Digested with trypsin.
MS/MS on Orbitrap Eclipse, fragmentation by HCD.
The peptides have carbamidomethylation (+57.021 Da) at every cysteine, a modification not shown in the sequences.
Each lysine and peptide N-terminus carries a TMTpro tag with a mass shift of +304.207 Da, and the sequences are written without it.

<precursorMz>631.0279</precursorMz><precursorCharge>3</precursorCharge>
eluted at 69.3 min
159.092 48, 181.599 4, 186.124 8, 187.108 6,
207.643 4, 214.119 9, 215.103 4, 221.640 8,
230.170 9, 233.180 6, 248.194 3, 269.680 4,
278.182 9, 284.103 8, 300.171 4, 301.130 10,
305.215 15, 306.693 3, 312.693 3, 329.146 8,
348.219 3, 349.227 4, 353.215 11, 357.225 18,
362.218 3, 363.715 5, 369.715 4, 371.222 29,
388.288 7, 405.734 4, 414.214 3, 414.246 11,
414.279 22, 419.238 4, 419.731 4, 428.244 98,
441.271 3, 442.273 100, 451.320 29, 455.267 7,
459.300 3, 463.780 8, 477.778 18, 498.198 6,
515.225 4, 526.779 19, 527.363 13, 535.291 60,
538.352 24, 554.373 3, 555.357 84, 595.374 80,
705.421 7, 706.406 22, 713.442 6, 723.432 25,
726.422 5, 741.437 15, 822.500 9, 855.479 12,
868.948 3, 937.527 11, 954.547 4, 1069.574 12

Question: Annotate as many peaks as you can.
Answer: y1 (451.320), y2 (538.352), y2++ (269.680), y3 (595.374), y4 (723.432), y4++ (362.218), y5 (822.500), y6 (937.527), b1 (442.273), b1++ (221.640), b2 (555.357), b2++ (278.182), b3 (741.437), b3++ (371.222), b4 (855.479), b4++ (428.244), b5 (954.547), b5++ (477.778), b6 (1069.574), b6++ (535.291), y4-H2O (705.421), y4-NH3 (706.406), y4-H2O++ (353.215), b4-H2O++ (419.238), b4-NH3++ (419.731), b6-NH3++ (526.779), a1 (414.279), a2 (527.363), a3 (713.442), int(NV-CO) (186.124), int(VD-CO) (187.108), int(NV) (214.119), int(VD) (215.103), int(LW) (300.171), int(WN) (301.130), int(NVD) (329.146), int(LWN) (414.214), int(WNVD) (515.225), immonium W (159.092), tag ion (305.215)

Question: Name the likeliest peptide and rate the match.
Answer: HLWNVDVQGSK (confidence 99%)

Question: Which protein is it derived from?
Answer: Argininosuccinate lyase (Asl, Q91YI0), residues 33 to 43.

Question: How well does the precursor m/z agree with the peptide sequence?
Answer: The calculated m/z equals 631.0276; accordingly, the error equals +0.5 ppm.

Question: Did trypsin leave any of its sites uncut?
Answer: None.